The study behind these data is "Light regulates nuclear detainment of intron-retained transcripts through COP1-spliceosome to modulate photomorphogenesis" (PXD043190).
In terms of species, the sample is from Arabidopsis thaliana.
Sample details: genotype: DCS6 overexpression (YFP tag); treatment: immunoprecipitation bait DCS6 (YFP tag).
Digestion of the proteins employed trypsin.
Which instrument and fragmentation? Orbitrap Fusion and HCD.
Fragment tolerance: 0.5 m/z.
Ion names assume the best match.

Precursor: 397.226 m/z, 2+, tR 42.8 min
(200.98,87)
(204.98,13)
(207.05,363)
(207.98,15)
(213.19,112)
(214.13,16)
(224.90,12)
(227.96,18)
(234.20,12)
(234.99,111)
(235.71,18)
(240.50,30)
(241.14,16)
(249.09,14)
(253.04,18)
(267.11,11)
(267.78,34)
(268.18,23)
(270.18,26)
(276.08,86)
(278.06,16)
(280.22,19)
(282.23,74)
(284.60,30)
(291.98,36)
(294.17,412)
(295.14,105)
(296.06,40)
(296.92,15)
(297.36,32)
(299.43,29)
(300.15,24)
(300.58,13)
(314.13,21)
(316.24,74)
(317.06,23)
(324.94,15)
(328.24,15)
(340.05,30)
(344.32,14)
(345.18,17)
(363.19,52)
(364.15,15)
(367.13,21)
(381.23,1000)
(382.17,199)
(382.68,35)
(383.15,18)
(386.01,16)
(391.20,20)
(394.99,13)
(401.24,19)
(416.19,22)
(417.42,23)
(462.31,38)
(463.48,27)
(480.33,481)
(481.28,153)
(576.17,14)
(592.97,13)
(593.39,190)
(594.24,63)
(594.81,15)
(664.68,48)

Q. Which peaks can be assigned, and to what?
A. 294.17: y2 +FK, 381.23: y3 +S, 480.33: y4 +V, 593.39: y5 +L, 200.98: b2 +EA, 314.13: b3 +L, 363.19: y3-18, 462.31: y4-18, 364.15: y3-18 13C, 382.17: y3 13C, 481.28: y4 13C, 594.24: y5 13C

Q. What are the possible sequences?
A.
#1 EALVSFK (0.99)

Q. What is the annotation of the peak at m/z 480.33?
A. Peak at m/z 480.33, assigned y4: the last 4 residues (VSFK), charge 1+.

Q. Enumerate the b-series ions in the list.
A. b2 and b3.

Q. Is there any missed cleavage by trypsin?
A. No, none.

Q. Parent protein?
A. Uncharacterized TPR repeat-containing protein At2g32450 (At2g32450, Q8S8L9), residues 247 to 253; number of other genes with the same peptide: 5.